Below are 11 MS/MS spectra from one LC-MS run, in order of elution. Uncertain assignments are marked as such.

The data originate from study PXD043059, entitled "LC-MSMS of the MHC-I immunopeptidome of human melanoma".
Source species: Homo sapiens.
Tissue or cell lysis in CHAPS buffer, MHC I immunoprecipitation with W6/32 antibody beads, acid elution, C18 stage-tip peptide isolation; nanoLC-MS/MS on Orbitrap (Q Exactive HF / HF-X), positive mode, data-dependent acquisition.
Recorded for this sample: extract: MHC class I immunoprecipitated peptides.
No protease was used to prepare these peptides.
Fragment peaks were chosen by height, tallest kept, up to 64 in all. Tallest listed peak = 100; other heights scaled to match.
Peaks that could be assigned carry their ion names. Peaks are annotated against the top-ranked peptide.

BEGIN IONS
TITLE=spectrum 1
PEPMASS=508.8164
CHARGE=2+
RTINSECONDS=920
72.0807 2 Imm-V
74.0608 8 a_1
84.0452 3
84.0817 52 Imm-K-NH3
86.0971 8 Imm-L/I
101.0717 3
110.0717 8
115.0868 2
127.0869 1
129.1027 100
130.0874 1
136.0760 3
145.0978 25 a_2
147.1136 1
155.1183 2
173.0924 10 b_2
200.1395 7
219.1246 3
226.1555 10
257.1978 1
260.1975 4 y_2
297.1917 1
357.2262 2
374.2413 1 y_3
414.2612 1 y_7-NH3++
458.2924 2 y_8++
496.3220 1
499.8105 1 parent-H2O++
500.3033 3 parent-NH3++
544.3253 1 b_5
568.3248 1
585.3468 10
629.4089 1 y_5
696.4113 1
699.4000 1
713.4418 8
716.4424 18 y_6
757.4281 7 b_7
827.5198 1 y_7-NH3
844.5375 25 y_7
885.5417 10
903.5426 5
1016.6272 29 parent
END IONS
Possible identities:
- TAKSRVNKL (confidence 0.99)
Species: Homo sapiens | Precursor neutral mass: 1015.618 Da

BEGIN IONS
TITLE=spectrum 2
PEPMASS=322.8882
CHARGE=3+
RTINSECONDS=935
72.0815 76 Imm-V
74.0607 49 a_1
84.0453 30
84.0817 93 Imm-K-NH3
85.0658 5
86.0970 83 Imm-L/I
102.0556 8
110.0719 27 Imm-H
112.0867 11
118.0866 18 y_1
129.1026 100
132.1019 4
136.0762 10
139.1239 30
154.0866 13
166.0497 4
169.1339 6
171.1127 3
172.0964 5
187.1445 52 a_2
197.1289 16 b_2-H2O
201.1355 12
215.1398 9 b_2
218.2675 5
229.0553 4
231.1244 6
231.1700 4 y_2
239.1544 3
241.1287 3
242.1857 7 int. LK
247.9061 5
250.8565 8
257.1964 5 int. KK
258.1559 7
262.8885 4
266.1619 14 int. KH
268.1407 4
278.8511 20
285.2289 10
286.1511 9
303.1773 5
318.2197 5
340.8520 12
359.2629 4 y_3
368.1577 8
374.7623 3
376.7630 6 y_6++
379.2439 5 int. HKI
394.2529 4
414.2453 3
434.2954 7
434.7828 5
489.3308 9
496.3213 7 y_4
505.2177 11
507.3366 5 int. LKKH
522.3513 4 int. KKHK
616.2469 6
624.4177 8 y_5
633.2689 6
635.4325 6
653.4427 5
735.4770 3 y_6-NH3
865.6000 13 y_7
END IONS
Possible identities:
- TLKKHKIV (confidence 0.99)
Species: Homo sapiens | Precursor neutral mass: 965.643 Da

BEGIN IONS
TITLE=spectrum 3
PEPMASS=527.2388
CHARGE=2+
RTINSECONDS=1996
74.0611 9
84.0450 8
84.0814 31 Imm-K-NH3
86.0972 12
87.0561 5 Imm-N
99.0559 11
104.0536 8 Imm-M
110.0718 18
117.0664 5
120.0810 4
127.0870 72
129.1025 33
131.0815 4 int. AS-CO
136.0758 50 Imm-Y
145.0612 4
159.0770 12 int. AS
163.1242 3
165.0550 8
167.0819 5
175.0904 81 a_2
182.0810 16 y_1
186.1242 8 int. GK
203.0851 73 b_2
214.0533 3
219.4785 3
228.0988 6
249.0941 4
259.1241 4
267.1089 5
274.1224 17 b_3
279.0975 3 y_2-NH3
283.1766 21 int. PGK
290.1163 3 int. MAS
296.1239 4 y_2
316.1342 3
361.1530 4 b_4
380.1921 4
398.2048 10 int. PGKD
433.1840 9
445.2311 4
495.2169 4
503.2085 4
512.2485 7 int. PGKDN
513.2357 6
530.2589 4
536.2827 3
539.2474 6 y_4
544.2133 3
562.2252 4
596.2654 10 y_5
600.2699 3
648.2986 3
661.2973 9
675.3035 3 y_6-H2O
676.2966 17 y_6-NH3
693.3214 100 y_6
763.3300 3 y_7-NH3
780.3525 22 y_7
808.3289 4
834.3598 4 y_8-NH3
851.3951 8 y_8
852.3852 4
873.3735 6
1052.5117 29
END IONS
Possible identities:
- AMASPGKDNY (confidence 0.99)
Species: Homo sapiens | Precursor neutral mass: 1052.463 Da

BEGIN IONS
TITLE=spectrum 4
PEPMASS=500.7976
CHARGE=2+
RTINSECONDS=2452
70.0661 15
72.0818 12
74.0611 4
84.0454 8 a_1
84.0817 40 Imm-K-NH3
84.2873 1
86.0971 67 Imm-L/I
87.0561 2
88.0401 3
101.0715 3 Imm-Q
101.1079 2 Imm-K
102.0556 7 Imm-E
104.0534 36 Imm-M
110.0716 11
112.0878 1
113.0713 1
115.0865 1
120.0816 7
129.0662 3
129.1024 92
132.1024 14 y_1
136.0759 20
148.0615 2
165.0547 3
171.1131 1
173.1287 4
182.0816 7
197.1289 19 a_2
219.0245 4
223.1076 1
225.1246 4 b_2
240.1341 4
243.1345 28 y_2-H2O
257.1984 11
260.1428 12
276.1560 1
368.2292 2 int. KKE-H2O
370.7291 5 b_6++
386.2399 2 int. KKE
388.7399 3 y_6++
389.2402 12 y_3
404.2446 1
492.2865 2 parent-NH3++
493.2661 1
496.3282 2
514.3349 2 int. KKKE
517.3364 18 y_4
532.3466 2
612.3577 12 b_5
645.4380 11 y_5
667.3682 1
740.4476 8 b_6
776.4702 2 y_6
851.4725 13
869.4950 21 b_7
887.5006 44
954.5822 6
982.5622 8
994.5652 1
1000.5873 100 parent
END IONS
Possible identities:
- [Gln->pyro-Glu]-QLMKKKEL (confidence 0.99)
Species: Homo sapiens | Precursor neutral mass: 999.581 Da

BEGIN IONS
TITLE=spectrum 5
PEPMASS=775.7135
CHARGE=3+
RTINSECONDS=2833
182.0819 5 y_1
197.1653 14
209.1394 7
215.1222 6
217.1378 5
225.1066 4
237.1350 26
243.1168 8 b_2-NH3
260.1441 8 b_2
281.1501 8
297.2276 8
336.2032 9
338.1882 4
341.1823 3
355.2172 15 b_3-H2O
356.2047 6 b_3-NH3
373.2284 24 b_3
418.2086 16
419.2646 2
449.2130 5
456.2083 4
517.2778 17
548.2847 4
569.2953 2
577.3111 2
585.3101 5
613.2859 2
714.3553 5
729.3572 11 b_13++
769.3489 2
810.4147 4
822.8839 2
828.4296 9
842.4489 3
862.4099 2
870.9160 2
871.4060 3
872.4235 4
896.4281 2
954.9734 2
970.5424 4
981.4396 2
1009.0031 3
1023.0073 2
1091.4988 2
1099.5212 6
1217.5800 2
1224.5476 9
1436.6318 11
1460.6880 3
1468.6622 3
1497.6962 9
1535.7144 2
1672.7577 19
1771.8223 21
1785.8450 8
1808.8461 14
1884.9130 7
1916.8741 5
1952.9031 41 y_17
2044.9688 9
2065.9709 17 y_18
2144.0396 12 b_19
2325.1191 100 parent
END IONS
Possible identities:
- KMLDALLEGEIEDLDLLECY (confidence 0.60)
Precursor neutral mass: 2324.119 Da

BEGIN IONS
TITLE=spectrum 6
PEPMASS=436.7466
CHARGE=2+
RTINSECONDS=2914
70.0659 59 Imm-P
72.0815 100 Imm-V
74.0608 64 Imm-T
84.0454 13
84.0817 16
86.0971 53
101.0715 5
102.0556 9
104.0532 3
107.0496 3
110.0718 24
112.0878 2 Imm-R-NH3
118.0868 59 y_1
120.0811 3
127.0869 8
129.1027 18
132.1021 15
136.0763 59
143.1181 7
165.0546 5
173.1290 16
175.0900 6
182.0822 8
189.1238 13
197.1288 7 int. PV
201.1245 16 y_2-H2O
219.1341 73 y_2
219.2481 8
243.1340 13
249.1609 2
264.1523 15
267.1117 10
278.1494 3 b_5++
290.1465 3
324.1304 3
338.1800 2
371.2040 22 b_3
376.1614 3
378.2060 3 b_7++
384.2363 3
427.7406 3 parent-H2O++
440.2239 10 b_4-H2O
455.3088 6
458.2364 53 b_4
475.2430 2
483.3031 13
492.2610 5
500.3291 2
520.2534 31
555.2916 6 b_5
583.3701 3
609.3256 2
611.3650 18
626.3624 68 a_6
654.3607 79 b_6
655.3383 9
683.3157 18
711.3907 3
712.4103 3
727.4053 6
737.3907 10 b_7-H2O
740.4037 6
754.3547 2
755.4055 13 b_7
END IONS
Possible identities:
- RVDSPVTV (confidence 0.99)
Species: Homo sapiens | Precursor neutral mass: 871.479 Da

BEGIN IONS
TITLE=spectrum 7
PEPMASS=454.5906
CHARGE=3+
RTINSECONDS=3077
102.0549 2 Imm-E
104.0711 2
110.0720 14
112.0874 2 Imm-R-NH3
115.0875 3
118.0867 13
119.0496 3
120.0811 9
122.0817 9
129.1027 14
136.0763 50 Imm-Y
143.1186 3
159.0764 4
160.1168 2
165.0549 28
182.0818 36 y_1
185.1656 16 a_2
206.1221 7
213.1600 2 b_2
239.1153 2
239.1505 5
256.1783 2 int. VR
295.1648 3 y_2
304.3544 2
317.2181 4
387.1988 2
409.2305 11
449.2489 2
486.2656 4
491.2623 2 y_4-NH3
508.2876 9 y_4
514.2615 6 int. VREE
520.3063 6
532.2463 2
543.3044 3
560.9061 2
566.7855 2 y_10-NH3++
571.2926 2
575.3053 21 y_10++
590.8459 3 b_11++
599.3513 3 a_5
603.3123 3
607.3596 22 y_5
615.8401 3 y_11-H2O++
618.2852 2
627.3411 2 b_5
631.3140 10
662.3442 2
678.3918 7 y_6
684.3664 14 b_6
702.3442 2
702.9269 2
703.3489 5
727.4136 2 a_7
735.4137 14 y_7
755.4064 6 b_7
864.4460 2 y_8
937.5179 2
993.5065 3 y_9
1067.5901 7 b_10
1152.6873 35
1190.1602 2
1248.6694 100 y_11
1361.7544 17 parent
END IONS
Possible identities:
- IVREEGAVRGLY (confidence 0.99)
Species: Homo sapiens | Precursor neutral mass: 1360.750 Da

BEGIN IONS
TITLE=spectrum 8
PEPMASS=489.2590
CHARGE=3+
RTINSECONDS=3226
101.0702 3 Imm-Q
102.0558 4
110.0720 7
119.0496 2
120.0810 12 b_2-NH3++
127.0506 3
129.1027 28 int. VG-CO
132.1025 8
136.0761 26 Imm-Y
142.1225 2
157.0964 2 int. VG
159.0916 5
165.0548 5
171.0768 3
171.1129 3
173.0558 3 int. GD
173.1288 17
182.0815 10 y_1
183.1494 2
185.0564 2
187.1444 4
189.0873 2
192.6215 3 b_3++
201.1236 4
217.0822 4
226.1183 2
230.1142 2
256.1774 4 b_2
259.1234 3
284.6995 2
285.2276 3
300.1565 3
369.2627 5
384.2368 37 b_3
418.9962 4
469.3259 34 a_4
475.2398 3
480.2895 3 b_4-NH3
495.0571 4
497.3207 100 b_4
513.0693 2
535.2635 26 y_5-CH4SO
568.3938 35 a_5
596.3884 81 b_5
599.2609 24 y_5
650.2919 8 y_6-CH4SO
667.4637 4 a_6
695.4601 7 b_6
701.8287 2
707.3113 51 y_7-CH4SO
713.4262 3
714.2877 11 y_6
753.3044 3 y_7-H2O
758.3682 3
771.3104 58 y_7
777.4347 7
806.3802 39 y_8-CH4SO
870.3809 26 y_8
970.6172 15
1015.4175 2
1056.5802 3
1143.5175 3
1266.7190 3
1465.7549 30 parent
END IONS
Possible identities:
- RVQLVVGDGRM[Oxidation]GY (confidence 0.99)
Species: Homo sapiens | Precursor neutral mass: 1464.755 Da

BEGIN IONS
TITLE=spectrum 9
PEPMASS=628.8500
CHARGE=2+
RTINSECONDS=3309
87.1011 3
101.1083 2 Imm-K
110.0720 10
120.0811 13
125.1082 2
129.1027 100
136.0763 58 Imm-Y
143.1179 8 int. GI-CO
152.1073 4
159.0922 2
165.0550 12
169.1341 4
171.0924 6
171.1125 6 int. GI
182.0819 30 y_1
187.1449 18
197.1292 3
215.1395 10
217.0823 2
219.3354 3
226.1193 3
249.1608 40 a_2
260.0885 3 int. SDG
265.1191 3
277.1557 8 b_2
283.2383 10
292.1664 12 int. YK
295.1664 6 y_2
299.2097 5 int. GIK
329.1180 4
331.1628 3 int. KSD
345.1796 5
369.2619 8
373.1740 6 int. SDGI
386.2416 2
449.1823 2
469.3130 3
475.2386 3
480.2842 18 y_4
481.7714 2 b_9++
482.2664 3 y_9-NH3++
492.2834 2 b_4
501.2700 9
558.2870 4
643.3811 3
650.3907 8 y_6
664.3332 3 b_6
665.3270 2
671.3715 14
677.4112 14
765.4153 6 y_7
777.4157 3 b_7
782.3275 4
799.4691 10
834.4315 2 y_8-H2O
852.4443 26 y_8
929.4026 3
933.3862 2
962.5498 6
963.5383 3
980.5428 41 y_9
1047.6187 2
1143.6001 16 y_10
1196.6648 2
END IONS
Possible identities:
- IYKSDGIKGLY (confidence 0.99)
Species: Homo sapiens | Precursor neutral mass: 1255.685 Da

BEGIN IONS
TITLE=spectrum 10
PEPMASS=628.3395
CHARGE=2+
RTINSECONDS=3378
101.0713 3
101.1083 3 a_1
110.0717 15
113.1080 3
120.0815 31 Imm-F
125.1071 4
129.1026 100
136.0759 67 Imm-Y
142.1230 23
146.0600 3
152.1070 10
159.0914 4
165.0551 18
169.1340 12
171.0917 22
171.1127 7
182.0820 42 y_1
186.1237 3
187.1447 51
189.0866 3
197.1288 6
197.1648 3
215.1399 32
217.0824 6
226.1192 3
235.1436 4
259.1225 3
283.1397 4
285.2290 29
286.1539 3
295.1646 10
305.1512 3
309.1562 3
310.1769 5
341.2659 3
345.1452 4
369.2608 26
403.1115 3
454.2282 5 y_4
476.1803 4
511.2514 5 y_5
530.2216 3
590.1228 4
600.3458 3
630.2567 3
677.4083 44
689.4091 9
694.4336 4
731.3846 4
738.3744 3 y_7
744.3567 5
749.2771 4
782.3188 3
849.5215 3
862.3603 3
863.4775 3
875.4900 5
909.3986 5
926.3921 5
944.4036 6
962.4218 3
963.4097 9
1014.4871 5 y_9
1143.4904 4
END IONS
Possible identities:
- KLFENIGKGSY (confidence 0.99)
Species: Homo sapiens | Precursor neutral mass: 1254.664 Da

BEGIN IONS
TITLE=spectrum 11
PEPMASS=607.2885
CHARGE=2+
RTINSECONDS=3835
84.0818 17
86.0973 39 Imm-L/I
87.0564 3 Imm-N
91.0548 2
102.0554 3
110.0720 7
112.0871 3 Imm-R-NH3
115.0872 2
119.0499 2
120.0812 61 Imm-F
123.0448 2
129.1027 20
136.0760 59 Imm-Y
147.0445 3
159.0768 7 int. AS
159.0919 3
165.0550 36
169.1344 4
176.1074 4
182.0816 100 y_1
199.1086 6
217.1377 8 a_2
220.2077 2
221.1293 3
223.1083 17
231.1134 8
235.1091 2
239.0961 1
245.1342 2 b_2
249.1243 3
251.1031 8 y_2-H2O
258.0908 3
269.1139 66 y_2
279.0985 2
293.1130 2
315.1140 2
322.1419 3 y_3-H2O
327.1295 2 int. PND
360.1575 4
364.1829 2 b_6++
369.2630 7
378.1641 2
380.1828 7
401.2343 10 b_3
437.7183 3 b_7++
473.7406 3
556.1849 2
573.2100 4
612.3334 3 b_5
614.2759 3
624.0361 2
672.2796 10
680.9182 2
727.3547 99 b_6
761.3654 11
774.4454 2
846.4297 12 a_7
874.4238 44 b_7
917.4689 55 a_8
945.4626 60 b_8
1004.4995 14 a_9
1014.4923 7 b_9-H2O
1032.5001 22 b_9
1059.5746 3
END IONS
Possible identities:
- IMRPNDFASY (confidence 0.99)
Species: Homo sapiens | Precursor neutral mass: 1212.562 Da